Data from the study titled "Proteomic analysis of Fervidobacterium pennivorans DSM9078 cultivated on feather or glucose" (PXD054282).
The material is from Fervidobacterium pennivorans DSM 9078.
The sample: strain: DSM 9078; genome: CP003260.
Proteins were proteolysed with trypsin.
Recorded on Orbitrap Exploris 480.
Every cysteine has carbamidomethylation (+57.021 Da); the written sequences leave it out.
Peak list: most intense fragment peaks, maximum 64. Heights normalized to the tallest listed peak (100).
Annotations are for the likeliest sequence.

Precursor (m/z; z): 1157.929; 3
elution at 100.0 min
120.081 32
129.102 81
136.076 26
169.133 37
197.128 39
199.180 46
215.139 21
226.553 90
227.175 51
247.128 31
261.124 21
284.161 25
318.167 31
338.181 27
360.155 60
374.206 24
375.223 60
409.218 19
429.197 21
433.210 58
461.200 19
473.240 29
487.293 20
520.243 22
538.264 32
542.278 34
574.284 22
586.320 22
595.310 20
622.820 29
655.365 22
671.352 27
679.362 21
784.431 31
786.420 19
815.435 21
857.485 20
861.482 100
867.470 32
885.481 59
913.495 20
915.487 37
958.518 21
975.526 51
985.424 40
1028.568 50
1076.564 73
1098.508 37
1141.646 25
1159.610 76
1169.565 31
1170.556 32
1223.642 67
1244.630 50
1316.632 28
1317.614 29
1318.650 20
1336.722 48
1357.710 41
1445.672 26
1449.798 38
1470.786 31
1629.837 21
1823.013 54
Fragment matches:
- 247.128: y2 +VE
- 375.223: y3 +K
- 595.310: y5 +GY
- 985.424: y8 +NEM[Oxidation]
- 1098.508: y9 +L
- 1169.565: y10 +A
- 1316.632: y11 +F
- 1445.672: y12 +E
- 338.181: b3 +ISH
- 671.352: b6 +LGY
- 784.431: b7 +L
- 885.481: b8 +T
- 1244.630: b11 +PFD
- 622.820: b11(2+)
- 1357.710: b12 +I
- 679.362: b12(2+)
- 1470.786: b13 +I
- 786.420: b14(2+) +T
- 867.470: b8-H2O
- 857.485: a8
- 360.155: internal PFD
- 461.200: internal TPFD
- 473.240: internal PFDI
- 586.320: internal PFDII
- 120.081: immonium F
- 136.076: immonium Y
Matches:
1) ISHLGYLTPFDIITGITALEFALNEM[Oxidation]GYKVE, probability 0.99
Backbone bonds with an ion: 16 of 30
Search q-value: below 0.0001
Measured neutral mass: 3470.765 Da
Termini: one end was not made by the enzyme